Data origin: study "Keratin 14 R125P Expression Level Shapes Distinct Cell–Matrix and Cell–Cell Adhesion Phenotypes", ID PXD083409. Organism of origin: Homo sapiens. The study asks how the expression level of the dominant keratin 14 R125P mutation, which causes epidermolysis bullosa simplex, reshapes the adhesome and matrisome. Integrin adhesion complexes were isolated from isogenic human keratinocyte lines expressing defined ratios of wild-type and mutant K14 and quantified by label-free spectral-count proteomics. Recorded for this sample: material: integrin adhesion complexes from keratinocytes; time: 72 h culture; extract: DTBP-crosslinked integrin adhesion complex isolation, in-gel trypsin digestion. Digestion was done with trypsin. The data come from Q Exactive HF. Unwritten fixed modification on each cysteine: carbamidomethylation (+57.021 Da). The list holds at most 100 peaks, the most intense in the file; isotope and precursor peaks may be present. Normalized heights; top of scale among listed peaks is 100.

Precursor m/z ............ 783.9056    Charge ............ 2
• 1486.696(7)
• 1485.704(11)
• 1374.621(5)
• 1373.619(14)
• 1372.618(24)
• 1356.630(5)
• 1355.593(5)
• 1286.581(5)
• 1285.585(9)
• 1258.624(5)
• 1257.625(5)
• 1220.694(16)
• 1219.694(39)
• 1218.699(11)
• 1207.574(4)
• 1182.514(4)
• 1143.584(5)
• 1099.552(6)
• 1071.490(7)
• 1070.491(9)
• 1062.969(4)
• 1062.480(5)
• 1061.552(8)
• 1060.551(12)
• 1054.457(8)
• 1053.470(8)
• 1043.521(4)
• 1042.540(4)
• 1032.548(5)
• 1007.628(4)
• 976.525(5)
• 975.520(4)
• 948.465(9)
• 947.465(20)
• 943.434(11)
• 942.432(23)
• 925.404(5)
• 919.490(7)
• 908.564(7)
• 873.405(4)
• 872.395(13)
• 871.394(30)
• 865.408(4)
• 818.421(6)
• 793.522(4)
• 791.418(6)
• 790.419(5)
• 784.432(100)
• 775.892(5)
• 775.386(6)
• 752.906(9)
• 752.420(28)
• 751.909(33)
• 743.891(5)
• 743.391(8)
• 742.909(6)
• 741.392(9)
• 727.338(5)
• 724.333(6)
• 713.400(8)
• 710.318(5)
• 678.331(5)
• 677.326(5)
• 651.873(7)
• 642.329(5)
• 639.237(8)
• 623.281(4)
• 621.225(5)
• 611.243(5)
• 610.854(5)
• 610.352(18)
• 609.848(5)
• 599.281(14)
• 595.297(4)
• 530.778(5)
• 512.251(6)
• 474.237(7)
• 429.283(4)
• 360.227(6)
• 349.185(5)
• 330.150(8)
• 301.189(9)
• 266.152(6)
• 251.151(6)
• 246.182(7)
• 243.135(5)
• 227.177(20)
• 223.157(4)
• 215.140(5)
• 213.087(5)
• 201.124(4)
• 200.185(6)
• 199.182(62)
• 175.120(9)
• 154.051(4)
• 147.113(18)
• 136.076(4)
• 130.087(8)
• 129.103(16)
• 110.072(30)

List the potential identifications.
QLREYQELM[+15.9949]NVK, almost certain, 99%

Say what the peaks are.
mz,ion
147.113,y1
246.182,y2
360.227,y3
818.421,b6
947.465,b7
474.237,b7²⁺
1060.551,b8
530.778,b8²⁺
1207.574,b9
129.103,y1-H2O
130.087,y1-NH3
512.251,y8-NH3²⁺
1042.540,b8-H2O
1043.521,b8-NH3
1143.584,b9-CH4SO
595.297,b9-H2O²⁺
1257.625,b10-CH4SO
1032.548,a8
751.909,prec-CH4SO²⁺
775.386,prec-NH3²⁺
136.076,imm. Y
775.892,prec-NH3²⁺ M+1
948.465,b7 M+1
1061.552,b8 M+1
1258.624,b10-CH4SO M+1

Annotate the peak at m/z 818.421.
m/z 818.421, ion b6, the first 6 residues (QLREYQ), charge 1+.

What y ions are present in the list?
y1, y2 and y3.